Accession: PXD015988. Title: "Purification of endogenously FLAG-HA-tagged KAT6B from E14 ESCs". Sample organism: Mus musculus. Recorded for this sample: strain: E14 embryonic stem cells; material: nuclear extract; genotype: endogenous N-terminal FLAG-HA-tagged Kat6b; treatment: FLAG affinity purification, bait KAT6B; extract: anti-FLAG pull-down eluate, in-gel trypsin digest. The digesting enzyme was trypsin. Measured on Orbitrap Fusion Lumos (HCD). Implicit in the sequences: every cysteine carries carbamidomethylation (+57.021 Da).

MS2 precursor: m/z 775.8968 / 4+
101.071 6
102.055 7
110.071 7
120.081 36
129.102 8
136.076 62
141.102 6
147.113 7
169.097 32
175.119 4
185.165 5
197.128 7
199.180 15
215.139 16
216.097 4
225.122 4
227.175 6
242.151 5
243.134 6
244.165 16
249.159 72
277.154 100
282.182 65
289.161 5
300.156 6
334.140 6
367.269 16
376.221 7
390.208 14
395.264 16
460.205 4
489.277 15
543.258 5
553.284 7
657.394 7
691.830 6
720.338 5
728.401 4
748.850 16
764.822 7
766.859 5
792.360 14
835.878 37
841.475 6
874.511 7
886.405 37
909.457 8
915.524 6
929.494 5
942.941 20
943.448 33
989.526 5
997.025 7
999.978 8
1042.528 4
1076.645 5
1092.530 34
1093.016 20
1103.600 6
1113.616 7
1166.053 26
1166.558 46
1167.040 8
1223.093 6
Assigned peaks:
175.119	y1 +R
289.161	y3 +GG
390.208	y4 +T
489.277	y5 +V
249.159	y7 3+ +KK
874.511	y8 +E
989.526	y9 +D
691.830	y12 2+ +YDD
748.850	y13 2+ +N
792.360	y14 2+ +S
835.878	y15 2+ +S
886.405	y16 2+ +T
942.941	y17 2+ +L
1092.530	y20 2+ +GQ[+0.9840]L
1166.053	y21 2+ +F
277.154	b2 +IY
376.221	b3 +V
657.394	b6 +PAL
1103.600	b10
141.102	int(PA-CO)
169.097	int(PA)
197.128	int(VP)
199.180	int(LI-CO)
215.139	int(LT)
216.097	int(TGG)
227.175	int(LI)
243.134	int(Q[+0.9840]L)
282.182	int(PAL)
300.156	int(GQ[+0.9840]L)
334.140	int(FGQ[+0.9840])
395.264	int(PALI)
102.055	Imm-E
120.081	Imm-F
136.076	Imm-Y
943.448	y17 2+ M+1
1166.558	y21 2+ M+1
Peptide call: IYVPALIFGQ[+0.9840]LLTSSNYDDDEKKVTGGR - 90%
Calculated monoisotopic mass: 3099.5764 Da
Error: -5.9 ppm
Share of listed intensity explained: 80%
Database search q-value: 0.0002
Protein match: DNA topoisomerase 2-alpha (Top2a, Q01320)
Position in protein: 134-161
Taxon: Mus musculus
Neutral mass: 3099.558 Da